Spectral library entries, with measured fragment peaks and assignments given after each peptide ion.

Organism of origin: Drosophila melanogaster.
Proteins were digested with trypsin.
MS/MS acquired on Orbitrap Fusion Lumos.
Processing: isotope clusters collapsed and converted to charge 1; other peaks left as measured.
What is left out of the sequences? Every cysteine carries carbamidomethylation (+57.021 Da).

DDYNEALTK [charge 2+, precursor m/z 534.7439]
109.500 9
110.071 16
129.102 40 y1-H2O
130.087 12 y1-NH3
133.043 13
136.076 100 Y immonium
141.067 12
147.112 30 y1
175.118 18
178.054 43
178.286 36
185.057 25
203.067 29 a2
210.024 18
231.059 24 b2
239.095 39
244.094 17 int(NE)
244.167 17
248.159 25 y2
251.101 25
333.417 16
432.283 20 y4
494.278 21
551.287 26
561.326 25 y5
650.363 18
675.368 59 y6
731.390 20
750.795 16
751.262 17
779.415 30
817.487 17
838.429 80 y7
1001.462 17
Est. probability: 0.99